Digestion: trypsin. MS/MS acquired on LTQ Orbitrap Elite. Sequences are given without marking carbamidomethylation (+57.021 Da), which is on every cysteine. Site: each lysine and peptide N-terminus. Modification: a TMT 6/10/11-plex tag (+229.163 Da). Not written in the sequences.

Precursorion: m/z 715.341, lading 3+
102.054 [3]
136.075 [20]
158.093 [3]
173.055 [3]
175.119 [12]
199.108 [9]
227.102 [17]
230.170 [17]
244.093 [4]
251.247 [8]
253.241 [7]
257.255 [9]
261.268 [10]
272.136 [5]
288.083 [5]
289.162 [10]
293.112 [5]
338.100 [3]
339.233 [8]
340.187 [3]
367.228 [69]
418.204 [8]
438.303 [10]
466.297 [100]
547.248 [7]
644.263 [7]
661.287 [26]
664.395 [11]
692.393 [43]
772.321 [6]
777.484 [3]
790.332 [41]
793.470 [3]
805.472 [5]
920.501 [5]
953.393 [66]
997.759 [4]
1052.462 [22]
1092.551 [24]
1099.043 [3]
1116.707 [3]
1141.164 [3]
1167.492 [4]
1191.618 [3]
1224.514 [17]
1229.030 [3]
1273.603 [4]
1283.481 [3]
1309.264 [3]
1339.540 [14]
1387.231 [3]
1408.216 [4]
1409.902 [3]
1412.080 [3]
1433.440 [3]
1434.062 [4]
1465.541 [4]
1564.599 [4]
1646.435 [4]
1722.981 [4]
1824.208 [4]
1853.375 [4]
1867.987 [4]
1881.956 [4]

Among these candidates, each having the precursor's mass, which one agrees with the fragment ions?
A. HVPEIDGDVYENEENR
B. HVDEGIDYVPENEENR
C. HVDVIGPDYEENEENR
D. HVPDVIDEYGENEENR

A, HVPEIDGDVYENEENR.

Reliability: 99%
Ion assignments: imm. E at 102.054, imm. Y at 136.075, y1-NH3 at 158.093, internal-DG at 173.055, y1 at 175.119, internal-PE-CO at 199.108, internal-PE at 227.102, tag ion at 230.170, internal-EN at 244.093, y2-NH3 at 272.136, internal-DGD at 288.083, y2 at 289.162, internal-YE at 293.112, a1 at 339.233, internal-PEI at 340.187, b1 at 367.228, y3 at 418.204, a2 at 438.303, b2 at 466.297, y4 at 547.248, y5-NH3 at 644.263, y5 at 661.287, a4 at 664.395, b4 at 692.393, y6-H2O at 772.321, a5 at 777.484, y6 at 790.332, b5 at 805.472, b6 at 920.501, y7 at 953.393, y8 at 1052.462, b8 at 1092.551, y9 at 1167.492, b9 at 1191.618, y10 at 1224.514, y11 at 1339.540